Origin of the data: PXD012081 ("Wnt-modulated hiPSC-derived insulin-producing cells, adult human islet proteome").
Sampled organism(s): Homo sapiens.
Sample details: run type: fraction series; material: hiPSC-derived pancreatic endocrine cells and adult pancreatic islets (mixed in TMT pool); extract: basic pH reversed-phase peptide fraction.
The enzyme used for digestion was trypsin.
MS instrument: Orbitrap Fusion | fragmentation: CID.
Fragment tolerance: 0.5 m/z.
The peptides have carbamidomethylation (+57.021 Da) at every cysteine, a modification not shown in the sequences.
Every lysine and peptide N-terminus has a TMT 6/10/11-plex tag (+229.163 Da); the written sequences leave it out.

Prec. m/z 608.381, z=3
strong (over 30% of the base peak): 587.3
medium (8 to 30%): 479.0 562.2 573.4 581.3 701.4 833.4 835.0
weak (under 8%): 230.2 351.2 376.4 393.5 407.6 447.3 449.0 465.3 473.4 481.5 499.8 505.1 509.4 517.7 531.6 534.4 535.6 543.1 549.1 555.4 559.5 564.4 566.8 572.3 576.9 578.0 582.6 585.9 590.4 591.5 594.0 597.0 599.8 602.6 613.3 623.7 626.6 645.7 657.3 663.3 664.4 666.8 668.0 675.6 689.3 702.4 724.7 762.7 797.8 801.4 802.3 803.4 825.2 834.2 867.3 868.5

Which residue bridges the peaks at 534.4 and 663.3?
The peaks are 128.9 apart, matching glutamate (E) with residue mass 129.0.

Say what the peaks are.
376.4: y1 | 534.4: y3 | 663.3: y4 | 562.2: y8^2+ | 587.3: b1 | 581.3: b6^2+ | 559.5: a1 | 664.4: y4 13C

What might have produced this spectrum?
KLLM[Oxidation]TVESAK
Match confidence: secure
Not ruled out: none found

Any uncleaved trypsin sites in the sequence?
No cut occurred after K1, so the count is 1.

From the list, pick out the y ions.
y1, y3, y4 and y8.

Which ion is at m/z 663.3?
m/z 663.3 is assigned as y4, that is, the last 4 residues (ESAK), charge 1+.